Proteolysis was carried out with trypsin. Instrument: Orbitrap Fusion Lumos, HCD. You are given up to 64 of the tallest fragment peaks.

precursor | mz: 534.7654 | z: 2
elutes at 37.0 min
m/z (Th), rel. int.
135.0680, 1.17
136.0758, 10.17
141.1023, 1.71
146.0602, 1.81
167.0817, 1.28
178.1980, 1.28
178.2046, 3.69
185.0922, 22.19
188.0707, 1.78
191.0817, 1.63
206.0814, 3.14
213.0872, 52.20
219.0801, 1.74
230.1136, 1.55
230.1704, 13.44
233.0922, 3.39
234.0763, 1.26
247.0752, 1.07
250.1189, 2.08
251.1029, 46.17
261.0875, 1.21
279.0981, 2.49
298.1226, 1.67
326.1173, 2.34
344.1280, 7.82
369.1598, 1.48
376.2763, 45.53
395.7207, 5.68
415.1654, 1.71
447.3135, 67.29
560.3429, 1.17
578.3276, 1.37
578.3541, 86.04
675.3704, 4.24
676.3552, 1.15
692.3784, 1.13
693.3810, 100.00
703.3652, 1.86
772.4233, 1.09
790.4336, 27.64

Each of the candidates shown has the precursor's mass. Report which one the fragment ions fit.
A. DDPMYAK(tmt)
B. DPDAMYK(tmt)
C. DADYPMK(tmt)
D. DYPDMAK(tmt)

Chosen: D (DYPDMAK(tmt)). How many b and y ions match? 2 for A, 2 for B, 1 for C and 7 for D.

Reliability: very high
What each peak is: 136.0758 Y immonium; 185.0922 int. PD-CO; 213.0872 int. PD; 219.0801 int. DM-CO; 230.1704 whole tag; 247.0752 int. DM; 251.1029 a2; 261.0875 b2-H2O; 279.0981 b2; 344.1280 int. PDM; 376.2763 y1; 395.7207 y5++; 415.1654 int. PDMA; 447.3135 y2; 560.3429 y3-H2O; 578.3541 y3; 675.3704 y4-H2O; 676.3552 y4-NH3; 693.3810 y4; 772.4233 y5-H2O; 790.4336 y5